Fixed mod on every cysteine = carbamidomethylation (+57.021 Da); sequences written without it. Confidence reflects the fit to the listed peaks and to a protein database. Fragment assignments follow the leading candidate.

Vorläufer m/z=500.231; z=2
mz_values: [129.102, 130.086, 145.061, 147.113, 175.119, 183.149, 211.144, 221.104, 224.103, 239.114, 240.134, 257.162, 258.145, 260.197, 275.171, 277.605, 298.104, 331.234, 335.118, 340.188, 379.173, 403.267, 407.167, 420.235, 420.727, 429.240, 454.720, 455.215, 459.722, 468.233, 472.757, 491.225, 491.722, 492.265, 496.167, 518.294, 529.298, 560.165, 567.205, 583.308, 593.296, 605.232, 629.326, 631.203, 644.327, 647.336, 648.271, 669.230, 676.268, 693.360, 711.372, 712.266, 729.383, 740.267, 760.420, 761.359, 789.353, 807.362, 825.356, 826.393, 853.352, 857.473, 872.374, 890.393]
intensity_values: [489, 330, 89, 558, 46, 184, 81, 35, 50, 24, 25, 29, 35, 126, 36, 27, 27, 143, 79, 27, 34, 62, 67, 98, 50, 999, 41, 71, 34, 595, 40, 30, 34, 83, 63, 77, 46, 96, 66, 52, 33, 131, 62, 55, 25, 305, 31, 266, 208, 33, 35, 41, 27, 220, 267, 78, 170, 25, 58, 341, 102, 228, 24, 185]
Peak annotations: none
Match: unknown
Precursor neutral mass: 998.447 Da

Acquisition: In terms of species, the sample is from Dicentrarchus labrax. Proteolysis was carried out with trypsin. Note that the instrument was Orbitrap Exploris 480.